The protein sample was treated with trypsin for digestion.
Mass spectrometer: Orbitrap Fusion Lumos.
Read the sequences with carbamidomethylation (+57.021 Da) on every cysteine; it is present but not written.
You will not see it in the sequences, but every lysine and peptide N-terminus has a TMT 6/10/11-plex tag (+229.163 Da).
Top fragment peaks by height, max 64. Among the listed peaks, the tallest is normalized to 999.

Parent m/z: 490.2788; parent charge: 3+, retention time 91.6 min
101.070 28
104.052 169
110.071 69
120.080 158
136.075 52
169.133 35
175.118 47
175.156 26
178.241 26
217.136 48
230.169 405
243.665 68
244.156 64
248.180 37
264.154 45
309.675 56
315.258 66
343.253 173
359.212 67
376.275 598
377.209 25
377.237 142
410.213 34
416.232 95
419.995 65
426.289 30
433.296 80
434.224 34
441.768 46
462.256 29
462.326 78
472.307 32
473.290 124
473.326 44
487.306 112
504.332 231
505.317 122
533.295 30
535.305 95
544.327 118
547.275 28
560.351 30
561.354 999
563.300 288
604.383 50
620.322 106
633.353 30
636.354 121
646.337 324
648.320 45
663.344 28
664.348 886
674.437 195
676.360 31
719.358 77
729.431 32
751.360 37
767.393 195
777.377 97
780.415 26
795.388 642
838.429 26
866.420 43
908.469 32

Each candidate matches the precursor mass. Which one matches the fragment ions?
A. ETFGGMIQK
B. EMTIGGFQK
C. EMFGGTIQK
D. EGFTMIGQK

D.

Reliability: 0.99
Fragment assignments: 101.070 imm(Q), 104.052 imm(M), 120.080 imm(F), 230.169 whole tag, 244.156 y2-NH3^2+, 359.212 b1, 376.275 y1, 416.232 b2, 487.306 y2-NH3, 504.332 y2, 535.305 a3, 544.327 y3-NH3, 561.354 y3, 563.300 b3, 636.354 a4, 646.337 b4-H2O, 664.348 b4, 674.437 y4, 767.393 a5, 777.377 b5-H2O, 795.388 b5, 908.469 b6